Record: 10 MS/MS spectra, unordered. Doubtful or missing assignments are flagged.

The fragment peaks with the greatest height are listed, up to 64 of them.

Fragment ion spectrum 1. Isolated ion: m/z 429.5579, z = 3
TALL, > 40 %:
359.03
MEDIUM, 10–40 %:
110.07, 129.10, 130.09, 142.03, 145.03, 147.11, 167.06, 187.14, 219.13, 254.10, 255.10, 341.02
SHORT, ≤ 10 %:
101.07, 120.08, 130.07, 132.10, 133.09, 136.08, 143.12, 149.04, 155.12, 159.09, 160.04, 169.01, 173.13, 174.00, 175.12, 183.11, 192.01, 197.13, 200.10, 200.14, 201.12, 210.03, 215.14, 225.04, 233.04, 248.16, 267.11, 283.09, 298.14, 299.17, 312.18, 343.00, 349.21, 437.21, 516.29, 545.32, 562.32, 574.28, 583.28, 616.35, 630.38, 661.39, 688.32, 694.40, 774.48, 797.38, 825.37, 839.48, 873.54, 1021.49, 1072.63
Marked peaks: 147.11 y1 +K | 248.16 y2 +T | 349.21 y3 +T | 267.11 b2 +HE | 437.21 b4 +GL | 574.28 b5 +H | 688.32 b6 +N | 825.37 b7 +H | 129.10 y1-H2O | 130.09 y1-NH3 | 1021.49 b9-H2O | 797.38 a7 | 110.07 imm(H)
Peptide candidates:
1. HEGLHNHLTTK: near certain, 98%
Modified residues: none
Chemical formula: C55H87N19O17
Mass error: -0.7 ppm
Explained intensity: 20%

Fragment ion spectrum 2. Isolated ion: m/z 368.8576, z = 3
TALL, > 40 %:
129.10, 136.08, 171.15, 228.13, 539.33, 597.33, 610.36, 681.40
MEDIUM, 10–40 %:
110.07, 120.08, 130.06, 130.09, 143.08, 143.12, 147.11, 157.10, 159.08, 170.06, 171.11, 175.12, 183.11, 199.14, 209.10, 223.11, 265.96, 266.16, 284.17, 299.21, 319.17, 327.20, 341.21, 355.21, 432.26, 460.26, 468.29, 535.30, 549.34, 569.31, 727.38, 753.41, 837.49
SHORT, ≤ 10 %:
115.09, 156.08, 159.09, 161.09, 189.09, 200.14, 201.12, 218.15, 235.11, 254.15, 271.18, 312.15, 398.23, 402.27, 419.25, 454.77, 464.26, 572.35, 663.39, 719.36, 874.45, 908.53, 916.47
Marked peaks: 175.12 y1 +R | 460.26 y3 +WV | 597.33 y4 +H | 753.41 y6 +GV | 916.47 y7 +Y | 189.09 b2 +TS | 161.09 a2 | 110.07 imm(H) | 136.08 imm(Y) | 159.09 imm(W)
Peptide candidates:
1. TSYGVHWVR: likely, 70%
2. other: long shot, 30%

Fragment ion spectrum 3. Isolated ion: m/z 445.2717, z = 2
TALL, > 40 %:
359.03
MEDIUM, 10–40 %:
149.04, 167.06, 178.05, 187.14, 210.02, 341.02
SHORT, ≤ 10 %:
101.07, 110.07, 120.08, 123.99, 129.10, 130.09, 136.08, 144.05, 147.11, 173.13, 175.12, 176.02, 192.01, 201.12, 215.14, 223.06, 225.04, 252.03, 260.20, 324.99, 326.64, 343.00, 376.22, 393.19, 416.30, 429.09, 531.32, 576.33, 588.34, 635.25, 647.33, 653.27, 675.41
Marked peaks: 147.11 y1 +K | 376.22 y4 +SAA | 576.33 y6 +TV | 675.41 y7 +V | 215.14 b2 +TL | 129.10 y1-H2O | 130.09 y1-NH3 | 201.12 y2-NH3 | 187.14 a2
Peptide candidates:
1. TLVTVSAAK: likely, 80%
2. other: long shot, 20%

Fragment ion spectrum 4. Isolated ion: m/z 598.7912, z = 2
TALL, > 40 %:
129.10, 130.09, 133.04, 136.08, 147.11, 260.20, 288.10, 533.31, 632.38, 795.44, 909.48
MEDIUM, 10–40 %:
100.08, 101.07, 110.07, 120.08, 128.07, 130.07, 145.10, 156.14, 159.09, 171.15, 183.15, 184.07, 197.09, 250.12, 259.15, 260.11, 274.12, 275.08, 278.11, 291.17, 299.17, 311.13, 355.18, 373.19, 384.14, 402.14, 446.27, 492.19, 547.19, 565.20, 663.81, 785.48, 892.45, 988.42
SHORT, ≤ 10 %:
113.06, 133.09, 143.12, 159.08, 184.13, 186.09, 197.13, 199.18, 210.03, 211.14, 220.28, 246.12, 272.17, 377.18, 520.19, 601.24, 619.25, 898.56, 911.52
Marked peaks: 147.11 y1 +K | 260.20 y2 +I | 446.27 y3 +W | 533.31 y4 +S | 632.38 y5 +V | 795.44 y6 +Y | 909.48 y7 +N | 128.07 b1 +(+27.99)-V | 288.10 b2 +C(+57.02) | 402.14 b3 +N | 565.20 b4 +Y | 129.10 y1-H2O | 130.09 y1-NH3 | 892.45 y7-NH3 | 384.14 b3-H2O | 547.19 b4-H2O | 100.08 a1 | 260.11 a2 | 246.12 internal SW-CO | 250.12 internal NY-CO | 274.12 internal SW | 275.08 internal C(+57.02)N | 278.11 internal NY | 355.18 internal VSW-H2O | 373.19 internal VSW | 377.18 internal NYV | 133.04 imm(C(cam)) | 136.08 imm(Y) | 159.09 imm(W)
Peptide candidates:
1. (+27.99)-VC(+57.02)NYVSWIK: very likely, 90%
Modified residues: formylation on the N-terminus and carbamidomethylation on C2
Chemical formula: C55H81N13O15S
Mass error: -1.4 ppm
Explained intensity: 69%

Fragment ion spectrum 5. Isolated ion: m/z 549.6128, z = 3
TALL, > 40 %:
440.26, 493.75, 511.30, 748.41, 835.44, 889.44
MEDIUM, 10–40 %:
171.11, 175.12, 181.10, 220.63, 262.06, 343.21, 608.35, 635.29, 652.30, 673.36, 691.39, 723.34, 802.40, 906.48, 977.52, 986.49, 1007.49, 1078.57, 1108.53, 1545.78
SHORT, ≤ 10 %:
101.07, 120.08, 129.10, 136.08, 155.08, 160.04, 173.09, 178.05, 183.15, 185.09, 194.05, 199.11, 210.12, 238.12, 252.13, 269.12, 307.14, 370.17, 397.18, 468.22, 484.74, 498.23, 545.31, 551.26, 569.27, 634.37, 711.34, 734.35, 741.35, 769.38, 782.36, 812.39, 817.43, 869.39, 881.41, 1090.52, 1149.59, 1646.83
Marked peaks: 175.12 y1 +R | 343.21 y3 +PA | 440.26 y4 +P | 220.63 y4^2 | 511.30 y5 +A | 608.35 y6 +P | 691.39 y7 +T(-18.01) | 748.41 y8 +G | 835.44 y9 +S | 906.48 y10 +A | 977.52 y11 +A | 1078.57 y12 +T | 1149.59 y13 +A | 1545.78 y17 | 199.11 b2 +TP | 370.17 b4 +GN | 498.23 b5 +Q | 569.27 b6 +A | 741.35 b8 +TA | 812.39 b9 +A | 817.43 y9-H2O | 181.10 b2-H2O | 238.12 b3-H2O | 551.26 b6-H2O | 652.30 b7-H2O | 723.34 b8-H2O | 881.41 b10-H2O | 171.11 a2 | 1646.83 precursor | 155.08 internal PG | 173.09 internal AT | 252.13 internal T(-18.01)PA | 269.12 internal PGN | 397.18 internal PGNQ | 468.22 internal PGNQA | 101.07 imm(Q)
Peptide candidates:
1. TPGNQATAASGT(-18.01)PAPPAR: very likely, 90%
Modified residues: dehydration on T12
Chemical formula: C69H111N23O24
Mass error: -0.4 ppm
Explained intensity: 61%

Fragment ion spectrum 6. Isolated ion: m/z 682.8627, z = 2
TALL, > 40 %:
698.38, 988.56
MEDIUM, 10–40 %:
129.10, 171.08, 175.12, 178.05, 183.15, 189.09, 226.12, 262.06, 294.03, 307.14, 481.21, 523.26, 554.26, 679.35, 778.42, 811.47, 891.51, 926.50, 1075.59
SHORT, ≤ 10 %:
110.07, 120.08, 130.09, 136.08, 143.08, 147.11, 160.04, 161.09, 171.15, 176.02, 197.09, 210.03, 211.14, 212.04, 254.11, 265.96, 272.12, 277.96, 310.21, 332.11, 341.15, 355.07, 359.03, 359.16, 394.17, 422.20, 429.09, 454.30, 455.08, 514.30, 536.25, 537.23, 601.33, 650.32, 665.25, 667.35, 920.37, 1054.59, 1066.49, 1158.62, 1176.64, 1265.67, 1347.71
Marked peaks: 175.12 y1 +R | 514.30 y4 +PIE | 601.33 y5 +S | 698.38 y6 +P | 811.47 y7 +L | 926.50 y8 +D | 1054.59 y9 +K | 197.09 b2 +VN(-17.03) | 554.26 b5 +NKD | 667.35 b6 +L | 422.20 b4-NH3 | 536.25 b5-H2O | 537.23 b5-NH3 | 650.32 b6-NH3
Peptide candidates:
1. VN(-17.03)NKDLPSPIER: toss-up, 60%
2. VNN(-17.03)KDLPSPIER: long shot, 15%
3. other: long shot, 25%
The fragments leave the site open.

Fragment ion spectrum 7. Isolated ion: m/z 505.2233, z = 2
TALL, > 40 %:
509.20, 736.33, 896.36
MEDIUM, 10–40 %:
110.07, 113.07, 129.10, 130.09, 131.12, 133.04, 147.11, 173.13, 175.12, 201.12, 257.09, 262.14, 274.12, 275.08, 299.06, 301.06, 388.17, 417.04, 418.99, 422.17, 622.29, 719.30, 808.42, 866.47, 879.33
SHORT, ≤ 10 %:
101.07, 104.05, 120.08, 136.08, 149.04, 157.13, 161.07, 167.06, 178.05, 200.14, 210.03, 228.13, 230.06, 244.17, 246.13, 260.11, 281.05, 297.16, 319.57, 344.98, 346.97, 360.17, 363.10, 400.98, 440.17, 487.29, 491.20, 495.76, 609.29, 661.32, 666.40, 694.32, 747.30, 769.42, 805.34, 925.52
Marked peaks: 147.11 y1 +K | 262.14 y2 +D | 422.17 y3 +C(+57.02) | 509.20 y4 +S | 622.29 y5 +I | 736.33 y6 +N | 896.36 y7 +C(+57.02) | 274.12 b2 +IC(+57.02) | 388.17 b3 +N | 129.10 y1-H2O | 130.09 y1-NH3 | 491.20 y4-H2O | 719.30 y6-NH3 | 879.33 y7-NH3 | 440.17 y7-NH3^2 | 246.13 a2 | 360.17 a3 | 173.13 internal IS-CO | 200.14 internal NI-CO | 201.12 internal IS | 228.13 internal NI | 275.08 internal C(+57.02)N | 363.10 internal SC(+57.02)D | 133.04 imm(C(cam))
Peptide candidates:
1. IC(+57.02)NISC(+57.02)DK: near certain, 99%
Modified residues: carbamidomethylation on C2 and carbamidomethylation on C6
Chemical formula: C39H68N12O15S2
Mass error: -4.8 ppm
Explained intensity: 61%

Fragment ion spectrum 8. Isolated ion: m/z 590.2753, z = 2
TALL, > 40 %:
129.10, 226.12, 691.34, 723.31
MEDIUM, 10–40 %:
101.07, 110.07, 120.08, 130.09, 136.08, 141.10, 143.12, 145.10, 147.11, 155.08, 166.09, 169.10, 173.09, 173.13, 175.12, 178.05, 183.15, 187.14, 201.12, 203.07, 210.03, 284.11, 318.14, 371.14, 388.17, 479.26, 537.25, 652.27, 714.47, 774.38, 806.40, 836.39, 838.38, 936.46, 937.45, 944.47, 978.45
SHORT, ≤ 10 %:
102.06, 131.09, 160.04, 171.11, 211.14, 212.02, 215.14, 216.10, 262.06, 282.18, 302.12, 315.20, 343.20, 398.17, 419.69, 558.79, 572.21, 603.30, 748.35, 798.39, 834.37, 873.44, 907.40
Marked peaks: 175.12 y1 +R | 537.25 y5 | 652.27 y6 +D | 723.31 y7 +A | 836.39 y8 +L | 101.07 a2
Peptide candidates:
1. GATNLADGMSSR: very likely, 90%
Modified residues: none
Chemical formula: C45H78N16O19S
Mass error: +0.9 ppm
Explained intensity: 14%

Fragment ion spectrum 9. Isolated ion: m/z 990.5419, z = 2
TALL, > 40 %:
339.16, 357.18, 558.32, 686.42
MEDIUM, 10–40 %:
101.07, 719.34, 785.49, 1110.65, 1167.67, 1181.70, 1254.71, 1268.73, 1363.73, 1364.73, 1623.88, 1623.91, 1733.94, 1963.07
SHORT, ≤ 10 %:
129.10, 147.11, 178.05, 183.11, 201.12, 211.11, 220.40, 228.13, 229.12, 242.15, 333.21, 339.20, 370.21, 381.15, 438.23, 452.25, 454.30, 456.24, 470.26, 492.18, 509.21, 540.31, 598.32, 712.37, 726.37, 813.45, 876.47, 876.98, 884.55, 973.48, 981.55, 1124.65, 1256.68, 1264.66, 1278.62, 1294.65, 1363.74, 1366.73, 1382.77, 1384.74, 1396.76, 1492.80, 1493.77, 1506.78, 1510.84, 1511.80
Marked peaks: 147.11 y1 +K | 333.21 y3 +SV | 558.32 y6 +PGA | 686.42 y7 +K | 785.49 y8 +V | 884.55 y9 +V | 1110.65 y11 +PE | 1167.67 y12 +G | 1254.71 y13 +S | 1382.77 y14 +Q | 1623.91 y16 +LQ | 876.47 y17^2 +Q | 229.12 b2 +EV | 357.18 b3 +Q | 470.26 b4 +L | 598.32 b5 +Q | 726.37 b6 +Q | 1294.65 b12 | 129.10 y1-H2O | 540.31 y6-H2O | 1364.73 y14-H2O | 1492.80 y15-H2O | 1733.94 y17-H2O | 211.11 b2-H2O | 339.16 b3-H2O | 452.25 b4-H2O | 201.12 a2 | 981.55 precursor-H2O^2 | 228.13 internal VQ | 242.15 internal QL | 370.21 internal QLQ | 101.07 imm(Q)
Peptide candidates:
1. EVQLQQSGPEVVKPGASVK: likely, 75%
2. other: long shot, 25%

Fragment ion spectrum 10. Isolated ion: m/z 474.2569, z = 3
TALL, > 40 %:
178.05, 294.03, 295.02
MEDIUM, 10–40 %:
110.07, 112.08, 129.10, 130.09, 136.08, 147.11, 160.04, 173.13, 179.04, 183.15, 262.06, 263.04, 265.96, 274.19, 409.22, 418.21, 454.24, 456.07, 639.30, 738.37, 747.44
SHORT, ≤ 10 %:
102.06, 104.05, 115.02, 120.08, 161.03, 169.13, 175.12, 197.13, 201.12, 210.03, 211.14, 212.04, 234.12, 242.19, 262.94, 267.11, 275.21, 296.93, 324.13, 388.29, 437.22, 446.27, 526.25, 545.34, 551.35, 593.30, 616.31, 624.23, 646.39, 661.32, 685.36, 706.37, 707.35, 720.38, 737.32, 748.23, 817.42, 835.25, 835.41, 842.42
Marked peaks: 147.11 y1 +K | 275.21 y2 +K | 388.29 y3 +L | 551.35 y4 +Y | 267.11 b2 +HE | 324.13 b3 +G | 437.22 b4 +L | 593.30 b5 +K(+27.99) | 707.35 b6 +N | 129.10 y1-H2O | 130.09 y1-NH3 | 409.22 a4 | 102.06 imm(E) | 110.07 imm(H) | 136.08 imm(Y)
Peptide candidates:
1. HEGLK(+27.99)NYYLKK: likely, 75%
2. other: long shot, 25%

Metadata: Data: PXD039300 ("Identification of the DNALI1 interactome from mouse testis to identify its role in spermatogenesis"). The analysed material came from Mus musculus. The digesting enzyme was trypsin. Note that fragments of known charge are reported as if singly charged.